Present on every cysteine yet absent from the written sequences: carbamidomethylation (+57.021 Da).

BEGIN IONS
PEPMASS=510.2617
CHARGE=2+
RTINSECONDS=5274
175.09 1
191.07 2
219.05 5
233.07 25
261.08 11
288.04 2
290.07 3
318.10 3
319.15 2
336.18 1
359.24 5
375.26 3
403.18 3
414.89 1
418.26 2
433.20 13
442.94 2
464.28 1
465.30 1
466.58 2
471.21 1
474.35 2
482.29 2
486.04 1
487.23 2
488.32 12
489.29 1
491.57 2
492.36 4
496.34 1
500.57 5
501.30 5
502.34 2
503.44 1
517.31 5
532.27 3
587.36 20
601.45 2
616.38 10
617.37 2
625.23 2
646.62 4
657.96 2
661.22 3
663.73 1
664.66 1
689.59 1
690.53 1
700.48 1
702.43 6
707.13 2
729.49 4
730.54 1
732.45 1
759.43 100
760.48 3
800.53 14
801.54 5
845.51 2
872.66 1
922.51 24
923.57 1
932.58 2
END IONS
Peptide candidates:
1. PYGDVEALR - very strong
Calculated mass: 1018.5084 Da
Matched intensity: 67%
Bond coverage: 6 of 8
From protein: Ornithine aminotransferase (rocD, P38021)
Protein positions: 175-183
Neutral mass: 1018.509 Da
Order taken from the database: A7-R9
Peaks accounted for:
- a2+, 233.07
- b2+, 261.08
- a3+, 290.07
- b3+, 318.10
- y3+, 359.24
- b4+, 433.20
- y4+, 488.32
- y4+ isotope, 489.29
- p-H2O++, 501.30
- b5+, 532.27
- y5+, 587.36
- b6+, 661.22
- y6+, 702.43
- y7+, 759.43
- y7+ isotope, 760.48
- y8+, 922.51
- y8+ isotope, 923.57

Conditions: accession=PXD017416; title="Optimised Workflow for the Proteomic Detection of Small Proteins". Taxonomy: Bacillus subtilis subsp. subtilis str. 168. Sample conditions: strain: 168 trp+; material: cells; extract: trypsin digest; method: LTQ Orbitrap Elite, CID. Digest: trypsin. Fragmentation technique: CID. Fragment m/z values are accurate only to about 0.5.